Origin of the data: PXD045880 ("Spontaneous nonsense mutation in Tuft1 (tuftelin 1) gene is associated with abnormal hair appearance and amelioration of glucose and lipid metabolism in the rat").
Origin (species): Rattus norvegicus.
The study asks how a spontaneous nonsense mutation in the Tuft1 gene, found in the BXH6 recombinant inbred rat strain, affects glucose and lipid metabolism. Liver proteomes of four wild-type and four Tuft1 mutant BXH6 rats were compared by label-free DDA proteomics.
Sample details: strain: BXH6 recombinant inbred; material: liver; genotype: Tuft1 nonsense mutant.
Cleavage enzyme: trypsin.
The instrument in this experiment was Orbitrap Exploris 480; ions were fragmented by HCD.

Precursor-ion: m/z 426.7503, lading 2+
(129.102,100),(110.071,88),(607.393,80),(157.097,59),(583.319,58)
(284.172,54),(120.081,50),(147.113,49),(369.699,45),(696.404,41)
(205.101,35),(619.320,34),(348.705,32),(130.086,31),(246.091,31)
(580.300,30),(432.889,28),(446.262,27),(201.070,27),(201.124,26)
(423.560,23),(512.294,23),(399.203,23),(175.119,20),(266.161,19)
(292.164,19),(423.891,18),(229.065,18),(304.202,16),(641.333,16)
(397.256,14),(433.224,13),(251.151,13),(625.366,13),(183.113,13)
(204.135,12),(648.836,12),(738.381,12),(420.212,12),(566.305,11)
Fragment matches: 110.071 H immonium; 129.102 a(2); 130.086 y(1)-NH3; 147.113 y(1); 157.097 b(2); 251.151 int. IH; 292.164 y(5)²⁺; 348.705 y(6)²⁺; 446.262 y(4); 583.319 y(5); 696.404 y(6)
ID: GVIHGLEK
Conf.: 99%
Not ruled out: -
Modifications: none | Molecular formula: C38H65N11O11 | Theoretical neutral mass: 851.4865 Da | Precursor error: -0.5 ppm | Matched intensity: 42% | Backbone bonds with an ion: 4 of 7 | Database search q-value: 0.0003 | Measured neutral mass: 851.486 Da | Residues whose order the peaks leave open: G1-V2, G5-E7